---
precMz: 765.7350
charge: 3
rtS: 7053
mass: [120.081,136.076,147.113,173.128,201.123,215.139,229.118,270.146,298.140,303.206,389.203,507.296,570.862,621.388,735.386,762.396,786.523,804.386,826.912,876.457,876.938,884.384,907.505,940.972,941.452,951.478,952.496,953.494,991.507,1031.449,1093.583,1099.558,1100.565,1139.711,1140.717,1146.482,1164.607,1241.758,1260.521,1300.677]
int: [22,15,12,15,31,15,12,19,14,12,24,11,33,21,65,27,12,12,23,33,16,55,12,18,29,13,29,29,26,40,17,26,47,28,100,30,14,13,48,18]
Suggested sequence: LSLTEVEGLADLIHAETEAQR
ID confidence: 90%
Molecular formula: C98H163N27O36
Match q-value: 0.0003
Observed mass: 2294.183 Da
Marked peaks: y7 = 804.39; y8 +H = 941.45; y14++ = 762.40; y15++ +E = 826.91; y16++ +V = 876.46; y17++ +E = 940.97; y18++ +T = 991.51; b2 +LS = 201.12; b18-H2O++ = 952.50; a2 = 173.13

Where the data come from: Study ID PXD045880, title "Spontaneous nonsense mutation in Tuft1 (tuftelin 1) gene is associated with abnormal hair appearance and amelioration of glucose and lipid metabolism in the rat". The sample was taken from Rattus norvegicus. Sample conditions: strain: BXH6 recombinant inbred; material: liver; genotype: Tuft1 nonsense mutant. The peptides come from proteins digested with trypsin. Mass spectrometer: Orbitrap Exploris 480. Fragmentation method: HCD.